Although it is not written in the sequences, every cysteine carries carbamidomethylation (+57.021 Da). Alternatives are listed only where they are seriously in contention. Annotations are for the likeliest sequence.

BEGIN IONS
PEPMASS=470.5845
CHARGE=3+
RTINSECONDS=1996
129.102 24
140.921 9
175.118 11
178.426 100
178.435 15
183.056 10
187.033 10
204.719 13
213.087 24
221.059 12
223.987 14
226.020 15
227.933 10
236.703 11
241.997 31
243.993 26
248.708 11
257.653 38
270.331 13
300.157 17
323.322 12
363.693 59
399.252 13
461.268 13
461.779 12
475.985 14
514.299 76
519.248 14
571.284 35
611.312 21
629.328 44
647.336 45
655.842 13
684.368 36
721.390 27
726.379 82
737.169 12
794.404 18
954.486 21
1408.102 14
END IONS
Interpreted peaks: 175.12: y1 +R, 514.30: y4 +PIE, 257.65: y4++, 629.33: y5 +S[Formyl], 726.38: y6 +P, 363.69: y6++, 954.49: y8 +DL, 655.84: y11++ +NNK, 571.28: b5, 684.37: b6 +L, 611.31: y5-H2O, 213.09: int. PS[Formyl]
Peptide: VNNKDLPS[Formyl]PIER
Estimated probability: 90%
Mods: formylation on S8
Formula: C60H100N18O21
Calculated monoisotopic mass: 1408.7310 Da
Precursor mass error: +0.4 ppm
Cleavages seen: 7 of 11
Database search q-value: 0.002
Precursor neutral mass: 1408.732 Da

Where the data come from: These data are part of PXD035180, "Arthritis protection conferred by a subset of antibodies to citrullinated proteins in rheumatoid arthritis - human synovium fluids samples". Species: Homo sapiens. Proteins were proteolysed with trypsin. Recorded with HCD fragmentation (instrument: Orbitrap Fusion Lumos).